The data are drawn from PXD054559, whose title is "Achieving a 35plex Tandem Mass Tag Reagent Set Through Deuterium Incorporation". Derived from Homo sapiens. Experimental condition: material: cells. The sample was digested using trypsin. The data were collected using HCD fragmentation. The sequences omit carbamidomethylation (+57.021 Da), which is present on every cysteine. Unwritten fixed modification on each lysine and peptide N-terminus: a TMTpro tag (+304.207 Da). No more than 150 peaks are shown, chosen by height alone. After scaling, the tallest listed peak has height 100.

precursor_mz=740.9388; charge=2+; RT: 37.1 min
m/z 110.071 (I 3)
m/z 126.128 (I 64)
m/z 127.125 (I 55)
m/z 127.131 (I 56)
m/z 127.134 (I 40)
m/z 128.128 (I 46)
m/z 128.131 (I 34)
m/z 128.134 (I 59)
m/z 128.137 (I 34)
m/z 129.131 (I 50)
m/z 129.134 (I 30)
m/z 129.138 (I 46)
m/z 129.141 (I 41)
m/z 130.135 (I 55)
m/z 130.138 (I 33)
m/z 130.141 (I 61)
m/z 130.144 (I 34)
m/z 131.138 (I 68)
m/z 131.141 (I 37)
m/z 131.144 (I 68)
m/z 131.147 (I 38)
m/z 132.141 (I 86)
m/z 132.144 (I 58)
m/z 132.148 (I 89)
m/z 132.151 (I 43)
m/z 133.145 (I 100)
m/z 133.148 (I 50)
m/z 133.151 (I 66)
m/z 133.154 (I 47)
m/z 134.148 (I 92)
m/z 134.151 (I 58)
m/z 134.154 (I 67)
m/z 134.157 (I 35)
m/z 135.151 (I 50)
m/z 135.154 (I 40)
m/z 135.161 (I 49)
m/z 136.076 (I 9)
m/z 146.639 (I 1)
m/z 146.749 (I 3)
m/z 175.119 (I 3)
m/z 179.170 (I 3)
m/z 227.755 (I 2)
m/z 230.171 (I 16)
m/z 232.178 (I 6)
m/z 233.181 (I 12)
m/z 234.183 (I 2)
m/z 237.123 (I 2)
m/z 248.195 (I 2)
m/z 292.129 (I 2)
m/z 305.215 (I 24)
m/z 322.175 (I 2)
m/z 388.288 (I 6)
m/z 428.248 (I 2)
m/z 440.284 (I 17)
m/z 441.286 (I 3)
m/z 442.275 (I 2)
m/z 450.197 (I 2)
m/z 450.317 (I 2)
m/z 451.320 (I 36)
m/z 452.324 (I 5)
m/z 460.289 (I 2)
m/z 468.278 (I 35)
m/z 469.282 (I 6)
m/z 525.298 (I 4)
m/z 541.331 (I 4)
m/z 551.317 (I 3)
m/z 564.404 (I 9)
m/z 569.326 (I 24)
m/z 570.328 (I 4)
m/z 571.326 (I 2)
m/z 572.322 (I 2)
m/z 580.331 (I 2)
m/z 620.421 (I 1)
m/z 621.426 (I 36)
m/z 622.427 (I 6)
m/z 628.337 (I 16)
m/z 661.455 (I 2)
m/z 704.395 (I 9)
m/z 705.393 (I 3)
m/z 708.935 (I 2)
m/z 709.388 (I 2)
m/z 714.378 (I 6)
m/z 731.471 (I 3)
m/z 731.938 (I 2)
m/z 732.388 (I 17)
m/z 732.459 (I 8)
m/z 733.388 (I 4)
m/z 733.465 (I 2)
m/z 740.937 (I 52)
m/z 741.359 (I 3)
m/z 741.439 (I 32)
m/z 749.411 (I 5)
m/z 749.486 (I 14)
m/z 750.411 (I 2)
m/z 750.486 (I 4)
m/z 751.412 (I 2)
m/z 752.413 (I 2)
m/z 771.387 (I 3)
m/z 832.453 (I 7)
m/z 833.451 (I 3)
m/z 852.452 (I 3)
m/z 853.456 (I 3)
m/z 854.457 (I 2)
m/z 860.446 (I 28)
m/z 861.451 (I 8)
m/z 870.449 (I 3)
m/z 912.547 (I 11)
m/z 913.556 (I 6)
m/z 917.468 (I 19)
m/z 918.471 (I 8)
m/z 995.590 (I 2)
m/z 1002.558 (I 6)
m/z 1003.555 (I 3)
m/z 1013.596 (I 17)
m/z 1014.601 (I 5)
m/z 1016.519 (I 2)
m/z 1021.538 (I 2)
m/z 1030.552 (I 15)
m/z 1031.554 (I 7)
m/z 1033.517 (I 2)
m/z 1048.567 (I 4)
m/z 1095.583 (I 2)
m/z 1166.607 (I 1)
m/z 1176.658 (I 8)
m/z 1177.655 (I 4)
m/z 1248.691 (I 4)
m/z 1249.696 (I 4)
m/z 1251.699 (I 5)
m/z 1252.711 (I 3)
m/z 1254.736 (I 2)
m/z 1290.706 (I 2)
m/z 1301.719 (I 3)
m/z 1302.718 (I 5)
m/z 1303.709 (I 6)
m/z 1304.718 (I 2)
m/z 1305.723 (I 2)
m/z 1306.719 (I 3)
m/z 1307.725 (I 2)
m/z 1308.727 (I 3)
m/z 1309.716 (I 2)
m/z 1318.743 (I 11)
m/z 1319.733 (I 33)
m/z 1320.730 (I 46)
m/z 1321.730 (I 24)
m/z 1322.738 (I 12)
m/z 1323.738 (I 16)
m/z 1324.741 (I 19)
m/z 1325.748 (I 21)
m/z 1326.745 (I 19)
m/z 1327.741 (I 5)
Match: YTYQGLK, 99%
Calculated mass: 1479.8583 Da
Share of listed intensity explained: 86%
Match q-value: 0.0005
Protein match: Signal transducer and activator of transcription 2 (STAT2, P52630)
Taxon: Homo sapiens
Order not fixed by the main ion series: none
Labelled peaks: [(133.145, "reporter"), (134.148, "reporter"), (132.148, "reporter"), (132.141, "reporter"), (131.138, "reporter"), (131.144, "reporter"), (134.154, "reporter"), (133.151, "reporter"), (126.128, "reporter"), (130.141, "reporter"), (128.134, "reporter"), (134.151, "reporter"), (132.144, "reporter"), (127.131, "reporter"), (127.125, "reporter"), (130.135, "reporter"), (740.937, "parent^2"), (129.131, "reporter"), (135.151, "reporter"), (133.148, "reporter"), (135.161, "reporter"), (133.154, "reporter"), (129.138, "reporter"), (128.128, "reporter"), (132.151, "reporter"), (129.141, "reporter"), (135.154, "reporter"), (127.134, "reporter"), (131.147, "reporter"), (131.141, "reporter"), (451.320, "y1"), (621.426, "y3"), (468.278, "b1"), (134.157, "reporter"), (128.131, "reporter"), (130.144, "reporter"), (128.137, "reporter"), (130.138, "reporter"), (741.439, "parent^2 iso1"), (129.134, "reporter"), (860.446, "b4"), (569.326, "b2"), (305.215, "tag ion"), (917.468, "b5"), (1013.596, "y6"), (440.284, "a1"), (732.388, "b3"), (1030.552, "b6"), (749.486, "y4"), (912.547, "y5"), (704.395, "a3"), (564.404, "y2"), (136.076, "immonium Y"), (918.471, "b5 iso1"), (861.451, "b4 iso1"), (732.459, "y4-NH3"), (1031.554, "b6 iso1"), (832.453, "a4"), (714.378, "b3-H2O"), (469.282, "b1 iso1"), (622.427, "y3 iso1"), (1002.558, "a6"), (913.556, "y5 iso1"), (1014.601, "y6 iso1"), (452.324, "y1 iso1"), (541.331, "a2"), (733.388, "b3 iso1"), (570.328, "b2 iso1"), (750.486, "y4 iso1"), (551.317, "b2-H2O"), (705.393, "a3 iso1"), (441.286, "a1 iso1"), (1003.555, "a6 iso1"), (731.471, "y4-H2O"), (833.451, "a4 iso1"), (731.938, "parent-H2O^2"), (450.197, "internal TYQG"), (571.326, "b2 iso2"), (733.465, "y4-NH3 iso1"), (995.590, "y6-H2O"), (292.129, "internal YQ")]